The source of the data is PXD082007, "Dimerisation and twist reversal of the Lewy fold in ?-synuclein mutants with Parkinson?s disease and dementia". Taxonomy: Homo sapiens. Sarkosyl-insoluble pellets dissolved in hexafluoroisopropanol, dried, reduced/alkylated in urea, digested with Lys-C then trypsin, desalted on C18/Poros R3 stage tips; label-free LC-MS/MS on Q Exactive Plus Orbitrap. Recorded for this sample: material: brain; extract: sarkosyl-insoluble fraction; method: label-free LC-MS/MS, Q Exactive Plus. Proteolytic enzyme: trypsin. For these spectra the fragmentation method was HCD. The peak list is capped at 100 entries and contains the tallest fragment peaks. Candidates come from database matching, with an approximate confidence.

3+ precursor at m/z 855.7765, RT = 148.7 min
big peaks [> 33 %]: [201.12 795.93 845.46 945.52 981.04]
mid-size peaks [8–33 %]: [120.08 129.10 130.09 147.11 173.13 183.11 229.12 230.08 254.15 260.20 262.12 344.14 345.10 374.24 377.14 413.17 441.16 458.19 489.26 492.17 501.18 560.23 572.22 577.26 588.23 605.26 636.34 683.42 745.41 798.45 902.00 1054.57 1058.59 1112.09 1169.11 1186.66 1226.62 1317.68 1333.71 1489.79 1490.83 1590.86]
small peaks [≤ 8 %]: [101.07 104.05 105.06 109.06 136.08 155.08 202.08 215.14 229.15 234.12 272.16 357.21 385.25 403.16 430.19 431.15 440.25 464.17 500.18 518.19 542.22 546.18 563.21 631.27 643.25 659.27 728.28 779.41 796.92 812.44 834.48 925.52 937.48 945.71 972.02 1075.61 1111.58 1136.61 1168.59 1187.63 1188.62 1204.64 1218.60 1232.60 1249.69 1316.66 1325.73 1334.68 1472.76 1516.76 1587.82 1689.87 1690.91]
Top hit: LDDNFASIVTGVEEGRLIFDNLK
Probability: 99%
Chemical formula: C114H181N29O38
Precursor error: -1.8 ppm
Matched intensity: 71%
Backbone bonds with an ion: 17 of 22
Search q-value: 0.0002
Neutral mass: 2564.308 Da
Matched peaks: Imm-F = 120.08, y1-H2O = 129.10, y1-NH3 = 130.09, y1 = 147.11, a2 = 201.12, DN-CO internal = 202.08, b2 = 229.12, DN internal = 230.08, NF-CO internal = 234.12, ASI-H2O internal = 254.15, y2 = 260.20, NF internal = 262.12, ASI internal = 272.16, b3 = 344.14, DDN internal = 345.10, y3-NH3 = 357.21, y3 = 374.24, DNF internal = 377.14, a4 = 430.19, b4-NH3 = 441.16, b4 = 458.19, y4 = 489.26, DDNF internal = 492.17, a5 = 577.26, b5-NH3 = 588.23, b5 = 605.26, y5 = 636.34, b6-NH3 = 659.27, y13^2+ = 745.41, y14^2+ = 795.93, y15^2+ = 845.46, y16^2+ = 902.00, y17^2+ = 945.52, y18-H2O^2+ = 972.02, y18^2+ = 981.04, y19^2+ = 1054.57, y9-NH3 = 1058.59, y9 = 1075.61, y20^2+ = 1111.58, y21^2+ = 1169.11, y10-H2O = 1186.66, y10-NH3 = 1187.63, y22^2+ = 1226.62, b12 = 1232.60, y11-NH3 = 1316.66, y11 = 1333.71, y13-NH3 = 1472.76, y13 = 1489.79, y14 = 1590.86